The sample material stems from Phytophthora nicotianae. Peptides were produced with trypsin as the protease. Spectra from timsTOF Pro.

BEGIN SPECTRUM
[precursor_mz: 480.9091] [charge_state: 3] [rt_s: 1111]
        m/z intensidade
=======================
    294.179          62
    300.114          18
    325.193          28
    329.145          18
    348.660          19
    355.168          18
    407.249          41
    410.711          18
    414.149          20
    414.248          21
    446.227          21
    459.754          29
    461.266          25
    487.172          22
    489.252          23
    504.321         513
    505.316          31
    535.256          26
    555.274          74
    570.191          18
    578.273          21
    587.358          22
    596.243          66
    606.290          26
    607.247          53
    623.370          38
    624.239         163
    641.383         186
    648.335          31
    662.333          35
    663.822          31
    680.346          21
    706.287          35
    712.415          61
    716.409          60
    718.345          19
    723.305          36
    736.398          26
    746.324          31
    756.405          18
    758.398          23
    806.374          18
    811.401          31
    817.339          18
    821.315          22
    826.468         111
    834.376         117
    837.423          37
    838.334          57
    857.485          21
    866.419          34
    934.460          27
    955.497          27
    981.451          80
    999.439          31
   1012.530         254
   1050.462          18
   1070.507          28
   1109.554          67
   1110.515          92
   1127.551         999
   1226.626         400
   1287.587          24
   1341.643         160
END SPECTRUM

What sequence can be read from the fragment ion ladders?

Precursor: m/z 480.9091; charge: 3+; neutral mass: 1439.705 Da.

y series | from C-terminus | start H2O + H+ (19.018):
y2 294.179: +275.161 = possibly F + K (order not shown)
y4 504.321: +210.142 = possibly L/I + P (order not shown)
y5 641.383: +137.062 = H
y6 712.415: +71.032 = A
y7 826.468: +114.053 = N
y8 955.497: +129.029 = E
y9 1012.530: +57.033 = G
y10 1127.551: +115.021 = maybe D
y11 1226.626: +99.075 = V
y12 1341.643: +115.017 = D
MH+ exceeds the last y ion by 99.07, corresponding to V

Result: VDV[115.021]GENAH[210.142][275.161], incomplete where a mass is shown.

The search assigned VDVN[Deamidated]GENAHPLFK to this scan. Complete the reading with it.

115.021 = N[Deamidated] (calculated 115.027)
210.142 = PL (calculated 210.137)
275.161 = FK (calculated 275.163)
The whole peptide comes to 1439.704 Da, against 1439.705 measured.

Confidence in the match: confident, 98%
Fragment matches: y2 = 294.179 | y4 = 504.321 | y10-H2O²⁺ = 555.274 | y5 = 641.383 | y12-H2O²⁺ = 662.333 | y6 = 712.415 | y7 = 826.468 | y8 = 955.497 | y9 = 1012.530 | y10-H2O = 1109.554 | y10-NH3 = 1110.515 | y10 = 1127.551 | y11 = 1226.626 | y12 = 1341.643